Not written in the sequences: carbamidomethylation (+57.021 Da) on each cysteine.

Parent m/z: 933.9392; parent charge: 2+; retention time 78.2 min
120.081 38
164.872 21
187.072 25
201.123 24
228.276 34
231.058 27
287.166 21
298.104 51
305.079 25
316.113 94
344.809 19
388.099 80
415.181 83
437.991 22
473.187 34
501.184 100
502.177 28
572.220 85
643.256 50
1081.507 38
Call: (+27.99)-ASEVEEILDGNDEKYK, 35%
Marked peaks:
* 187.072 = b2
* 298.104 = b3-H2O
* 316.113 = b3
* 415.181 = b4
* 1081.507 = y9

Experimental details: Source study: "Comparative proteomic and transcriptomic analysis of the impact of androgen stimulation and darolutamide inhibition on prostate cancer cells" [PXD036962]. This one is from Homo sapiens. Recorded for this sample: strain: VCaP; material: prostate cancer cell line. The peptides result from digestion with trypsin. Precursors were fragmented using HCD; instrument: Q Exactive Plus.